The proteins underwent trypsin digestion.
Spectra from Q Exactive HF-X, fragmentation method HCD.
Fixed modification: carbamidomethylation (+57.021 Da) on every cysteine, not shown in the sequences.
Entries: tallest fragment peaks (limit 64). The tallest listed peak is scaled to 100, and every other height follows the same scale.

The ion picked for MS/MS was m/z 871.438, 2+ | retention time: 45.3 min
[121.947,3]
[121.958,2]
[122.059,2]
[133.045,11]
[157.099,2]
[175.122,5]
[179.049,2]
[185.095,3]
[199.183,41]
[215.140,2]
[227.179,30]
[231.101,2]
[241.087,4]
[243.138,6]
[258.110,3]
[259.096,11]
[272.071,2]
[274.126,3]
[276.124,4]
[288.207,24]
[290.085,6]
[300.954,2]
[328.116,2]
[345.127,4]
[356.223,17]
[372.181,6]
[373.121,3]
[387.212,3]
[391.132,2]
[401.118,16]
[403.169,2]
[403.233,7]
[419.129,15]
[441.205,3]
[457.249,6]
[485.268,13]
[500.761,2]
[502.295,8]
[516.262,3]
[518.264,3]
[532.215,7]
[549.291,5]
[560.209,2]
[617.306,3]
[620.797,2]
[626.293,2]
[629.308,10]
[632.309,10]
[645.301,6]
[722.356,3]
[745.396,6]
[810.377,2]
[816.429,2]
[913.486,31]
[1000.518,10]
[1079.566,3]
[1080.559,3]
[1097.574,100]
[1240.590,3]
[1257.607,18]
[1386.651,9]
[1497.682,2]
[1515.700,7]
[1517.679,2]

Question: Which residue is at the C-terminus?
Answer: Arginine (R)

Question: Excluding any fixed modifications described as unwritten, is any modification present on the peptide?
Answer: None to report.

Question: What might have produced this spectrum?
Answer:
#1 LIEECPSPALNDDLR (prob. 99%)

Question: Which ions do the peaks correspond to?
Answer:
C(cam) immonium 133.045
PS-CO internal 157.099
y1 175.122
PS internal 185.095
a2 199.183
IE-CO internal 215.140
b2 227.179
EE-CO internal 231.101
EE-H2O internal 241.087
IE internal 243.138
EE internal 259.096
y2 288.207
EC internal 290.085
CPS internal 345.127
b3 356.223
IEE internal 372.181
EEC-H2O internal 401.118
y3 403.233
EEC internal 419.129
y8++ 457.249
b4 485.268
y9++ 500.761
y4 518.264
IEEC internal 532.215
y10++ 549.291
a5 617.306
y11-NH3++ 620.797
y11++ 629.308
y5 632.309
b5 645.301
y6 745.396
y7 816.429
y8 913.486
y9 1000.518
y10-H2O 1079.566
y10-H2O iso1 1080.559
y10 1097.574
y11-NH3 1240.590
y11 1257.607
y12 1386.651
y13-H2O 1497.682
y13 1515.700

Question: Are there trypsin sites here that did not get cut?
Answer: No, none.

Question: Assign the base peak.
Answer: That peak, m/z 1097.574, is y10: the last 10 residues (PSPALNDDLR), charge 1+.

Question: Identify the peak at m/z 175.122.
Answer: The signal at m/z 175.122 corresponds to y1, namely the last residue (R), charge 1+.

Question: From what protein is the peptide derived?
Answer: Biotin carboxylase (accC, A0A2X0Q9Z0, Brochothrix thermosphacta), residues 238 to 252.